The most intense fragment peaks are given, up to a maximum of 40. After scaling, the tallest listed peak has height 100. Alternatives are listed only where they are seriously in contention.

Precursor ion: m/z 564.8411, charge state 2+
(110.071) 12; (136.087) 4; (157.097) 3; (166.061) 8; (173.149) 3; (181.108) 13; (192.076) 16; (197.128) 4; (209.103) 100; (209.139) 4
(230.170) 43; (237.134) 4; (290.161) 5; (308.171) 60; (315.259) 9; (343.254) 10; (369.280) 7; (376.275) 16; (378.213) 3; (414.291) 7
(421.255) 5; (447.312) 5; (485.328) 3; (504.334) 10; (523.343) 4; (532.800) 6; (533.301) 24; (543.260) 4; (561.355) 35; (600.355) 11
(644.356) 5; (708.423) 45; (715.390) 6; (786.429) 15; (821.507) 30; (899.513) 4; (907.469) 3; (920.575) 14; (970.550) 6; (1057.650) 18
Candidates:
* AHVIFGGAK[+229.1629] (confident)
Formula: C50[13C]4H86N13[15N]O12 | Calculated monoisotopic mass: 1127.6654 Da | Precursor error: +2.0 ppm | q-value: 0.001 | Neutral mass: 1127.668 Da
Fragment annotation: {"209.10": "b2", "308.17": "b3", "708.42": "y5", "230.17": "tag ion", "561.36": "y4", "821.51": "y6", "376.28": "y1", "920.58": "y7", "181.11": "a2", "110.07": "imm(H)", "504.33": "y3", "421.26": "b4", "447.31": "y2", "290.16": "b3-H2O", "237.13": "internal-HV", "209.14": "internal-HV-CO"}

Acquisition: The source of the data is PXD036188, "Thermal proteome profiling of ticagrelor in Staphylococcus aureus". Organism of origin: Staphylococcus aureus. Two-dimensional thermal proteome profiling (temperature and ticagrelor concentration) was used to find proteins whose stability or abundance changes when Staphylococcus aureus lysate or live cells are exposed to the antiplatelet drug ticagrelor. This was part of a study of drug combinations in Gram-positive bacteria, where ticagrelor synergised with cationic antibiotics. Recorded for this sample: tmt mix: ticagrelor doses and temperatures (2D thermal proteome profiling). The digestion used trypsin. MS instrument: Q Exactive.